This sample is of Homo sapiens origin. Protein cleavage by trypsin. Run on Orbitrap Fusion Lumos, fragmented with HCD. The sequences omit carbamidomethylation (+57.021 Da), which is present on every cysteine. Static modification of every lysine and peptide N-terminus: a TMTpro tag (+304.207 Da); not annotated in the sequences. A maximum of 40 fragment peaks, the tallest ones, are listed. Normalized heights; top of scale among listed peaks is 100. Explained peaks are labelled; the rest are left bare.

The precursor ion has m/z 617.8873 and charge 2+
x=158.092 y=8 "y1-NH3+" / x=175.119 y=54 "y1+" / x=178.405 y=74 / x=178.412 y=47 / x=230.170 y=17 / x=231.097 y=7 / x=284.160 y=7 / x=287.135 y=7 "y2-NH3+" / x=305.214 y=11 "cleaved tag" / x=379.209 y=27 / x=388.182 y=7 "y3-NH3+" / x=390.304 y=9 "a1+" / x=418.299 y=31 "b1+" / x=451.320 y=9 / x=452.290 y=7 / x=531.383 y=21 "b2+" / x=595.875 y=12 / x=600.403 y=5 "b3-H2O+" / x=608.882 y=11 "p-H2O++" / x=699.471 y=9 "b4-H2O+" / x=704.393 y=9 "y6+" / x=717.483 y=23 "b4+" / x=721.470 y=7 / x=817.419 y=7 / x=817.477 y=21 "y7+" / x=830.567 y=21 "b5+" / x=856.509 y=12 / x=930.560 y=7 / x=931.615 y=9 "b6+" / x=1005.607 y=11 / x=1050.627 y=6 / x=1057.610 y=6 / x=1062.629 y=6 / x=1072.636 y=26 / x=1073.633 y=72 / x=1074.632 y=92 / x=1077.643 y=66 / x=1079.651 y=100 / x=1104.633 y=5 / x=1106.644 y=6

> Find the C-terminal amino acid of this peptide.
Arginine, written R.

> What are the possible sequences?
LLSVLTER - 99%

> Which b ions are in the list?
b1, b2, b4, b5 and b6.

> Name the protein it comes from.
5-oxoprolinase (OPLAH, O14841), residues 1191 to 1198.

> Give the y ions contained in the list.
y1, y6 and y7.